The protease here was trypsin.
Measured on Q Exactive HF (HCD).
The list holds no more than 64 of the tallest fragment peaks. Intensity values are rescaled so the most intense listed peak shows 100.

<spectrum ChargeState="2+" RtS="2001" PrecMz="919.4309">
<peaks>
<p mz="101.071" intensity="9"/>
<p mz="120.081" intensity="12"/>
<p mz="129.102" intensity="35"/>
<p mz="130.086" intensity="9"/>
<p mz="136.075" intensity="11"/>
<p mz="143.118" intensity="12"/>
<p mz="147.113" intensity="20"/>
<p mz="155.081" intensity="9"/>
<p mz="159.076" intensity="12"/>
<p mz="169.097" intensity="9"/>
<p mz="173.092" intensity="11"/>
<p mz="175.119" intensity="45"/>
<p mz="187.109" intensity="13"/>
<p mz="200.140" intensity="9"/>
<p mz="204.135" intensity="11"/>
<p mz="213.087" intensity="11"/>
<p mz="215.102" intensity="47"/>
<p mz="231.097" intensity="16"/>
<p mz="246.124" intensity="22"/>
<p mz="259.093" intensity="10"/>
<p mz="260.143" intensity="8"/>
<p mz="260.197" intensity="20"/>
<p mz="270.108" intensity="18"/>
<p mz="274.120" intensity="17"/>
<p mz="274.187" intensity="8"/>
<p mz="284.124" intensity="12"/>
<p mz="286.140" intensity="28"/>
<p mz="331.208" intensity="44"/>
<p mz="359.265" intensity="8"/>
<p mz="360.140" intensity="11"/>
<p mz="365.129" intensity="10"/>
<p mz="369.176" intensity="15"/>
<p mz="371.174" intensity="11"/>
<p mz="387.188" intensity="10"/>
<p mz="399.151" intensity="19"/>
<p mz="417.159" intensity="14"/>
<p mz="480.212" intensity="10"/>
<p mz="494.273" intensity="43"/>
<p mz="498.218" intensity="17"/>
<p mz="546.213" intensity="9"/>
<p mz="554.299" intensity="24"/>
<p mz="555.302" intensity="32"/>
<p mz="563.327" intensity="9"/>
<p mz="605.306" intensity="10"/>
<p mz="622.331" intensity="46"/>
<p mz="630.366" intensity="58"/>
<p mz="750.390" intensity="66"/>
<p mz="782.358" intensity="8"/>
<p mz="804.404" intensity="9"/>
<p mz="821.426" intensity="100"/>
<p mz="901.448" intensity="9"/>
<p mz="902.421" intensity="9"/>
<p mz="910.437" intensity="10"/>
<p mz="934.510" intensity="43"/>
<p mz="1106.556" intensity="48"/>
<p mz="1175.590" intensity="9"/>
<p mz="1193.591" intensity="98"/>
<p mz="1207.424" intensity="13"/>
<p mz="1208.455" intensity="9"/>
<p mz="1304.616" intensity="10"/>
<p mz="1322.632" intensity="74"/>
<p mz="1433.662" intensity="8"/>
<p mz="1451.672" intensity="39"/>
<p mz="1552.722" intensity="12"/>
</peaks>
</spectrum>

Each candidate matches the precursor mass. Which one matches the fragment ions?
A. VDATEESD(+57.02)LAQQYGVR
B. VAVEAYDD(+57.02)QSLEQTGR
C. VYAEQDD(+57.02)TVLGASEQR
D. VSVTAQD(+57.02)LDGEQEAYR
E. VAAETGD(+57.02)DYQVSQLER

A, VDATEESD(+57.02)LAQQYGVR.

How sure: 90%
Fragment matches: 101.071 immonium Q | 136.075 immonium Y | 155.081 int. AT-H2O | 173.092 int. AT | 175.119 y1+ | 187.109 a2+ | 213.087 int. TE-H2O | 215.102 b2+ | 231.097 int. TE | 259.093 int. EE | 274.187 y2+ | 286.140 b3+ | 331.208 y3+ | 360.140 int. TEE | 369.176 b4-H2O+ | 387.188 b4+ | 417.159 int. DATE | 494.273 y4+ | 498.218 b5-H2O+ | 605.306 y5-NH3+ | 622.331 y5+ | 750.390 y6+ | 804.404 y7-NH3+ | 821.426 y7+ | 934.510 y8+ | 1106.556 y9+ | 1175.590 y10-H2O+ | 1193.591 y10+ | 1304.616 y11-H2O+ | 1322.632 y11+ | 1433.662 y12-H2O+ | 1451.672 y12+ | 1552.722 y13+